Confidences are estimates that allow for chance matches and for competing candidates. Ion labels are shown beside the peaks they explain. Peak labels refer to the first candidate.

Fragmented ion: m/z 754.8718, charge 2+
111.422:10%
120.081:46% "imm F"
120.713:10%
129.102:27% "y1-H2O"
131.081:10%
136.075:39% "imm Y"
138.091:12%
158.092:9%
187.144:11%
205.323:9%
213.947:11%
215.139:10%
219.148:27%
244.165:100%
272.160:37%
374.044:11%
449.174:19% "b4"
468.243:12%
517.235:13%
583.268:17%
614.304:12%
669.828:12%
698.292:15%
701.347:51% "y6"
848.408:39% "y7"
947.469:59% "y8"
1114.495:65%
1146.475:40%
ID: YGNNIVFGPDK[+27.9949]EK - 35%; else other - 65%

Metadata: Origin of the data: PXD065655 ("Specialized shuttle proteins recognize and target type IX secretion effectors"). Sample origin: Flavobacterium johnsoniae. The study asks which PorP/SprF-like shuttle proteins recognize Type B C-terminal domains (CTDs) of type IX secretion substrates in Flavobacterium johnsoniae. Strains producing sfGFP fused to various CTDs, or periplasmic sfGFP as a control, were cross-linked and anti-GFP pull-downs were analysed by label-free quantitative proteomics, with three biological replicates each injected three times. Experimental condition: strain: CJ1827 (streptomycin-resistant derivative of ATCC 17061); material: cell lysate; medium: Casitone Yeast Extract (CYE); extract: anti-GFP co-immunoprecipitation after DSSO cross-linking. Digestion: trypsin. Acquisition was done on Q Exactive Plus. Note that fragments of known charge are reported as if singly charged.